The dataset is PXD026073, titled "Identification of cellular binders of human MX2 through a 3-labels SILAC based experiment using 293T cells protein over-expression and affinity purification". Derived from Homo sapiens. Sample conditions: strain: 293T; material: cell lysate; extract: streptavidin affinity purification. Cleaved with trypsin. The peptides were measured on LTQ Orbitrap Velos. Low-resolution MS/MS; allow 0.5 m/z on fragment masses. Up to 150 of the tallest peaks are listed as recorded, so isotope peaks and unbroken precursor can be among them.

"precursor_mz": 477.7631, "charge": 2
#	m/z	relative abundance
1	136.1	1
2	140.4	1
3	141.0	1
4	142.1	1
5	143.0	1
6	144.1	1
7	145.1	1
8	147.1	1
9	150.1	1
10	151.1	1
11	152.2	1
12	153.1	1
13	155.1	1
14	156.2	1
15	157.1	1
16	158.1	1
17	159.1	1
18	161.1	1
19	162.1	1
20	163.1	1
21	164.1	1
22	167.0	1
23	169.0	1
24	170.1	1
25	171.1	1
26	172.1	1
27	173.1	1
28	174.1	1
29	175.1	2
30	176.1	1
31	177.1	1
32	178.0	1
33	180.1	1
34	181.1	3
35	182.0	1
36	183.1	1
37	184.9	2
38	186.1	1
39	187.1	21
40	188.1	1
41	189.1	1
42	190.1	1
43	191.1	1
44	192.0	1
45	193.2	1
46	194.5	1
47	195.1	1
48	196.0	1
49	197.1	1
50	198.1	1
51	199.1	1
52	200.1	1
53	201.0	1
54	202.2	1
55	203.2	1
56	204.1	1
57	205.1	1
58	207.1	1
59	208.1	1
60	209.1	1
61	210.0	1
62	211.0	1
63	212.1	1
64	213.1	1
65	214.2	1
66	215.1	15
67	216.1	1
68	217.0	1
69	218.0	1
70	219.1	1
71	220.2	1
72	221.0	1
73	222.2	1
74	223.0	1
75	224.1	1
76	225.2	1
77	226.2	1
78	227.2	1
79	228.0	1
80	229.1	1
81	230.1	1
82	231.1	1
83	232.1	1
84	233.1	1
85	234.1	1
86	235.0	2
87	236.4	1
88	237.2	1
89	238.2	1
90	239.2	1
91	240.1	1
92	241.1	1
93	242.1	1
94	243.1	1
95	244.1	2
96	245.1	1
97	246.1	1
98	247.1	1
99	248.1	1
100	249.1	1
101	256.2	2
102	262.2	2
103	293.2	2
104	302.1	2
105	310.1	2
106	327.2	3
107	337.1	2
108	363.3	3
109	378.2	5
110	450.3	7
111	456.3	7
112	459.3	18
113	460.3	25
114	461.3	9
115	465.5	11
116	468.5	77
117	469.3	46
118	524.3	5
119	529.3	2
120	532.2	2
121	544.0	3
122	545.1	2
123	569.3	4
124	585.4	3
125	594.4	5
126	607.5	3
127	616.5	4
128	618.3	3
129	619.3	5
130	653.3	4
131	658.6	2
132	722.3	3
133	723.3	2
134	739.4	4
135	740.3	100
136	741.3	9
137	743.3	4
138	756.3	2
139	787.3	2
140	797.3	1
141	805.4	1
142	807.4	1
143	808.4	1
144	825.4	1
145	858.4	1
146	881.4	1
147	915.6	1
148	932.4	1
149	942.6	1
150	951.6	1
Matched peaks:
- y1, 181.1
- a2, 187.1
- b2, 215.1
- y2, 310.1
- y5++, 327.2
- prec-H2O++, 468.5
- y4, 524.3
- b5, 532.2
- y5, 653.3
- y6-H2O, 722.3
- y6-H2O M+1, 723.3
- y6, 740.3
- y6 M+1, 741.3
ID: TISETIER(+6)
Posterior probability: 99%
Modified residues: a heavy SILAC label on R8; Elemental formula: C33[13C]6H69N11O16; Explained intensity: 50%; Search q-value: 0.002; Source protein: Threonine--tRNA ligase 1, cytoplasmic (TARS1, P26639); Precursor neutral mass: 953.512 Da; Residues the ladder does not order: T1-I2